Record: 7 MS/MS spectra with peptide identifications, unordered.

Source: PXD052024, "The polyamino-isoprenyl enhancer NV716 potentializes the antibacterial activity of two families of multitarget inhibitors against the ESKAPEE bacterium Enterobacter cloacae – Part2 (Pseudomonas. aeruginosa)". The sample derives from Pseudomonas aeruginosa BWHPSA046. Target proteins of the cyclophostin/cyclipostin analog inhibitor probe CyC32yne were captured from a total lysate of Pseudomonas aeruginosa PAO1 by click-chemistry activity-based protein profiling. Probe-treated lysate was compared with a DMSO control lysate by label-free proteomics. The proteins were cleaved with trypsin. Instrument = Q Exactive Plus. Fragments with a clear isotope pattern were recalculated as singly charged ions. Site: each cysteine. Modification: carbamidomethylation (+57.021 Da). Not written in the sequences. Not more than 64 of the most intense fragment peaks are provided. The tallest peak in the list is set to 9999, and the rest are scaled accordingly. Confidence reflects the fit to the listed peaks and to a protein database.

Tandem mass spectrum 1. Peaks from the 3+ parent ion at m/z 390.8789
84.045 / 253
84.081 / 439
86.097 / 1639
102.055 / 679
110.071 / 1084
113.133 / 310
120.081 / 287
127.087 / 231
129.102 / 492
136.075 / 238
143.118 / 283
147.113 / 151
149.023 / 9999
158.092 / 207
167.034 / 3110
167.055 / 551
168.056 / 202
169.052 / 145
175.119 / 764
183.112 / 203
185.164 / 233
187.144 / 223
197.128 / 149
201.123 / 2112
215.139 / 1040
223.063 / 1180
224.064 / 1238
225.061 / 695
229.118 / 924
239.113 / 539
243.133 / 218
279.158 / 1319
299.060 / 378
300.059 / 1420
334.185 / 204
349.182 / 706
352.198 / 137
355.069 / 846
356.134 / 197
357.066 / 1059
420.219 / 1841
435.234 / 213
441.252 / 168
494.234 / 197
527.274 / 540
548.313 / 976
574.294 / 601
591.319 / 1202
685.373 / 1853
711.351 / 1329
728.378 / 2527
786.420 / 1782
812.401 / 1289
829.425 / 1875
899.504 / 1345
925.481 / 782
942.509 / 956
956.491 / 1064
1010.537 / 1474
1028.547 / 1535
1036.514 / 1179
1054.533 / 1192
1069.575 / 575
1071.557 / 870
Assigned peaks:
175.119 → y1 +R
349.182 → y3 +SS
420.219 → y4 +A
591.319 → y5 +K[Carbamyl]
728.378 → y6 +H
829.425 → y7 +T
942.509 → y8 +I
1071.557 → y9 +E
229.118 → b2 +VE
158.092 → y1-NH3
574.294 → y5-NH3
711.351 → y6-NH3
812.401 → y7-NH3
925.481 → y8-NH3
1054.533 → y9-NH3
527.274 → y9-H2O(2+)
201.123 → a2
334.185 → int. ITH-H2O
352.198 → int. ITH
84.045 → immonium E-H2O
86.097 → immonium L/I
102.055 → immonium E
110.071 → immonium H
Proposed peptide: VEITHK[Carbamyl]ASSR (confidence 90%)

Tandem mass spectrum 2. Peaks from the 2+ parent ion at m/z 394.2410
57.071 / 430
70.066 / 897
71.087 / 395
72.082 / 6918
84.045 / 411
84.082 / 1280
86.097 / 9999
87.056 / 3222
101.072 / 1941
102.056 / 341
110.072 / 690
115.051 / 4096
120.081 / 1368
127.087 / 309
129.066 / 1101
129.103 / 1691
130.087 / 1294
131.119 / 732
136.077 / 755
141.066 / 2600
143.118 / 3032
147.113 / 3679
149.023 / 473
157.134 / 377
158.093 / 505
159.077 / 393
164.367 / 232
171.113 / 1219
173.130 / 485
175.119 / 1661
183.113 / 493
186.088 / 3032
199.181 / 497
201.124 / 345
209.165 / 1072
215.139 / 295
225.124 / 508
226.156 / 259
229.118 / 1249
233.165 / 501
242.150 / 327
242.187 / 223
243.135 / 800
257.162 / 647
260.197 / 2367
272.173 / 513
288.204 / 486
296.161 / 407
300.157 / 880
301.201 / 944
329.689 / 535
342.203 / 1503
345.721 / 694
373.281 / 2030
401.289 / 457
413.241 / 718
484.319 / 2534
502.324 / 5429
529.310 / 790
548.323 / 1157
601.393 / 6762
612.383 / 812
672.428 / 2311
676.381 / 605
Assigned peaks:
147.113 → y1 +K
260.197 → y2 +L
373.281 → y3 +L
502.324 → y4 +E
601.393 → y5 +V
301.201 → y5(2+)
672.428 → y6 +A
115.051 → b2 +GG
186.088 → b3 +A
129.103 → y1-H2O
130.087 → y1-NH3
242.187 → y2-H2O
484.319 → y4-H2O
87.056 → a2
158.093 → a3
101.072 → int. GA-CO
129.066 → int. GA
143.118 → int. AV-CO
171.113 → int. AV
201.124 → int. VE-CO
215.139 → int. EL-CO
225.124 → int. EL-H2O
229.118 → int. VE
243.135 → int. EL
300.157 → int. AVE
342.203 → int. VEL
413.241 → int. AVEL
72.082 → immonium V
84.045 → immonium E-H2O
84.082 → immonium K-NH3
86.097 → immonium L/I
102.056 → immonium E
Proposed peptide: GGAVELLK via the M+1 peak (confidence 99%)

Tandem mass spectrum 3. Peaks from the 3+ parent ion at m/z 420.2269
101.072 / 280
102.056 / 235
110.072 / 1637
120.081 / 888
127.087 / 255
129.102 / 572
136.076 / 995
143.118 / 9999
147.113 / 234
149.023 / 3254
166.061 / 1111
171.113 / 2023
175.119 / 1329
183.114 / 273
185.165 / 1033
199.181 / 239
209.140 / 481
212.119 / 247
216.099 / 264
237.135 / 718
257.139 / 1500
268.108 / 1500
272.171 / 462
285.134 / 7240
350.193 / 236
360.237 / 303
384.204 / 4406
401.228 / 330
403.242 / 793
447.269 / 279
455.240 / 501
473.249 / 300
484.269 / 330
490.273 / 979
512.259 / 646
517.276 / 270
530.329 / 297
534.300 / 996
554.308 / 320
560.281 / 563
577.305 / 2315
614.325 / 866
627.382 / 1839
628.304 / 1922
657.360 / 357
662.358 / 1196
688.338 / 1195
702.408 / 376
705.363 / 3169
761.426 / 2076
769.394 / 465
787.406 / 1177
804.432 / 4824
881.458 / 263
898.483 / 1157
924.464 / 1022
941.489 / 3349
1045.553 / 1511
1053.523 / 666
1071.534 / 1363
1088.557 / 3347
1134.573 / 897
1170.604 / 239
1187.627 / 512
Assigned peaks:
175.119 → y1 +R
403.242 → y3 +GK[Carbamyl]
490.273 → y4 +S
577.305 → y5 +S
705.363 → y6 +Q
804.432 → y7 +V
941.489 → y8 +H
1088.557 → y9 +F
1187.627 → y10 +V
171.113 → b2 +AV
455.240 → b4 +FH
554.308 → b5 +V
769.394 → b7 +QS
473.249 → y4-NH3
560.281 → y5-NH3
688.338 → y6-NH3
787.406 → y7-NH3
924.464 → y8-NH3
1071.534 → y9-NH3
1170.604 → y10-NH3
143.118 → a2
209.140 → int. HV-CO
216.099 → int. QS
237.135 → int. HV
257.139 → int. FH-CO
285.134 → int. FH
384.204 → int. VFH
512.259 → int. FHVQ
101.072 → immonium Q
110.072 → immonium H
120.081 → immonium F
Proposed peptide: AVFHVQSSGK[Carbamyl]R (confidence 90%)

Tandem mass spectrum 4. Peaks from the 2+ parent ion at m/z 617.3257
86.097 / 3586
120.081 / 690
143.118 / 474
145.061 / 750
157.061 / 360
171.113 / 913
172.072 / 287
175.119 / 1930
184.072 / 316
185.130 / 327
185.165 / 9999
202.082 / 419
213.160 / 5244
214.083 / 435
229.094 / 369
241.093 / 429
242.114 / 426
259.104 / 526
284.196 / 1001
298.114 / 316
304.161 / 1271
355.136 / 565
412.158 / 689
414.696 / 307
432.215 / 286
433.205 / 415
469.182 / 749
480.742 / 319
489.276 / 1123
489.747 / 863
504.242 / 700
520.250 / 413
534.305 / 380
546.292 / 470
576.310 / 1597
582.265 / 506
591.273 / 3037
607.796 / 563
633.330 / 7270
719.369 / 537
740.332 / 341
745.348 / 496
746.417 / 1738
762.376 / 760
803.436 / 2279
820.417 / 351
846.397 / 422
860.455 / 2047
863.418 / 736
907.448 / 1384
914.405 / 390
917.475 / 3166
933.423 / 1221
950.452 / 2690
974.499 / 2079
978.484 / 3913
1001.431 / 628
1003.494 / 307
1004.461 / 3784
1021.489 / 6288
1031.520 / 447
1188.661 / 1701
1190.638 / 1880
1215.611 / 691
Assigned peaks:
175.119 → y1 +R
304.161 → y2 +E
433.205 → y3 +E
504.242 → y4 +A
591.273 → y5 +S
762.376 → y6 +K[Carbamyl]
863.418 → y7 +T
432.215 → y7(2+)
950.452 → y8 +S
1021.489 → y9 +A
213.160 → b2 +VI
284.196 → b3 +A
745.348 → y6-NH3
846.397 → y7-NH3
933.423 → y8-NH3
1004.461 → y9-NH3
185.165 → a2
185.130 → int. IA
86.097 → immonium L/I
Proposed peptide: VIASTK[Carbamyl]SAEER (confidence 90%)

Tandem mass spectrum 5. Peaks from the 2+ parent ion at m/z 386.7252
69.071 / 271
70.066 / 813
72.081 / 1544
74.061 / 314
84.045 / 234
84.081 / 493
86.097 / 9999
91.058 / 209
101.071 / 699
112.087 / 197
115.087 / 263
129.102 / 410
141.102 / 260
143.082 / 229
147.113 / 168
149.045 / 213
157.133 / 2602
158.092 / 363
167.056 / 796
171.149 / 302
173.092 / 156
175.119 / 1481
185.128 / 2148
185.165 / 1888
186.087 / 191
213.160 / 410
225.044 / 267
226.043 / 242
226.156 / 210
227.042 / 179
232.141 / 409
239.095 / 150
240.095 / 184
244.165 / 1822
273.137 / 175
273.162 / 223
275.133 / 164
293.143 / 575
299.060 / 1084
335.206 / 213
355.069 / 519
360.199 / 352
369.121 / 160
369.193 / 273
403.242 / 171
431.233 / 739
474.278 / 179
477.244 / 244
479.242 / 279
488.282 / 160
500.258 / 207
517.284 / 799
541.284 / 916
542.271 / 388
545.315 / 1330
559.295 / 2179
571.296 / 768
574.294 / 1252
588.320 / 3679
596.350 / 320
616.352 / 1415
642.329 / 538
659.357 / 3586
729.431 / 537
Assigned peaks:
175.119 → y1 +R
232.141 → y2 +G
403.242 → y3 +K[Carbamyl]
517.284 → y4 +N
588.320 → y5 +A
659.357 → y6 +A
185.128 → b2 +IA
158.092 → y1-NH3
500.258 → y4-NH3
571.296 → y5-NH3
642.329 → y6-NH3
157.133 → a2
115.087 → int. AA-CO
143.082 → int. AA
186.087 → int. AN
86.097 → immonium L/I
112.087 → immonium R-NH3
Proposed peptide: IAANK[Carbamyl]GR (confidence 90%)

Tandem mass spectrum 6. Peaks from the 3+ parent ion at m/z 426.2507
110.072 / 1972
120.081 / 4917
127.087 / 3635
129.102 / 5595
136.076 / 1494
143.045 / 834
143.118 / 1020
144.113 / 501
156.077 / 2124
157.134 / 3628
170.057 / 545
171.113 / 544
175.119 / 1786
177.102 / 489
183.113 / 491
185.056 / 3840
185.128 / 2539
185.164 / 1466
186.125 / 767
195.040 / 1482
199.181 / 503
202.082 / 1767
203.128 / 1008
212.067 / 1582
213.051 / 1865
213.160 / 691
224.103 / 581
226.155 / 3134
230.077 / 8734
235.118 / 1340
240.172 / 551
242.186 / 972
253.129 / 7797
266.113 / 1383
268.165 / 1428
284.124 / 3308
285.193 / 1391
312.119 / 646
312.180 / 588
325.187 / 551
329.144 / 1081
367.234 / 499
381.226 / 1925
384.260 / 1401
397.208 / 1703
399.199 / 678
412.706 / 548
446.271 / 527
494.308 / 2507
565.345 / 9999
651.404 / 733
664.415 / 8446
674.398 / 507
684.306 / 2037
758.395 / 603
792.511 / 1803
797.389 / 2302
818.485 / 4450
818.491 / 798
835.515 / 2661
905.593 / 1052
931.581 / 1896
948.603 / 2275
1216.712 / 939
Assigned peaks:
156.077 → y1 +H
253.129 → y2 +P
381.226 → y3 +K
494.308 → y4 +I
565.345 → y5 +A
664.415 → y6 +V
835.515 → y7 +K[Carbamyl]
948.603 → y8 +L
230.077 → b2 +DN
329.144 → b3 +V
235.118 → y2-H2O
818.491 → y7-NH3
212.067 → b2-H2O
213.051 → b2-NH3
312.119 → b3-NH3
202.082 → a2
143.118 → int. VA-CO
157.134 → int. AI-CO
171.113 → int. VA
185.128 → int. AI
185.164 → int. VL-CO
213.160 → int. VL
226.155 → int. KP
242.186 → int. IK
285.193 → int. LK[Carbamyl]
384.260 → int. VLK[Carbamyl]
110.072 → immonium H
Proposed peptide: DNVLK[Carbamyl]VAIKPH (confidence 90%)

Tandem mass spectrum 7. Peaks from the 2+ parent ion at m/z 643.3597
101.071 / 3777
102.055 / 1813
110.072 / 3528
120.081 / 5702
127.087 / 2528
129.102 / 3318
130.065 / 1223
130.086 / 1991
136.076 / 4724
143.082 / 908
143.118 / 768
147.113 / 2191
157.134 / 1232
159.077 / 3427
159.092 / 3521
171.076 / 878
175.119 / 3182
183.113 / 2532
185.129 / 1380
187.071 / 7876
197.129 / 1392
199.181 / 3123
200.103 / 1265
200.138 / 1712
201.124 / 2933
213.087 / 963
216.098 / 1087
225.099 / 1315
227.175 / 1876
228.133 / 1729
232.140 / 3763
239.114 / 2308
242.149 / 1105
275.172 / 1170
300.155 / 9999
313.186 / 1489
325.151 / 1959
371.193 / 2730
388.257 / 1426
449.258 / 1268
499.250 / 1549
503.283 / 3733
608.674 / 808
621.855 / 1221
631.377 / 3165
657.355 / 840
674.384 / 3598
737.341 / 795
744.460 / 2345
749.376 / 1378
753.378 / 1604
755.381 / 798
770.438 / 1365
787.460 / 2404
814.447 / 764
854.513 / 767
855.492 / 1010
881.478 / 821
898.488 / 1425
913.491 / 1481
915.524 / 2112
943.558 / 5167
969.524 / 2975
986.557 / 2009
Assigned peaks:
147.113 → y1 +K
275.172 → y2 +Q
388.257 → y3 +L
503.283 → y4 +D
674.384 → y5 +K[Carbamyl]
787.460 → y6 +L
915.524 → y7 +Q
986.557 → y8 +A
187.071 → b2 +DA
300.155 → b3 +L
371.193 → b4 +A
499.250 → b5 +Q
129.102 → y1-H2O
130.086 → y1-NH3
657.355 → y5-NH3
770.438 → y6-NH3
898.488 → y7-NH3
449.258 → y7-H2O(2+)
969.524 → y8-NH3
159.077 → a2
313.186 → int. LAQ
101.071 → immonium Q
Proposed peptide: DALAQLK[Carbamyl]DLQK (confidence 90%)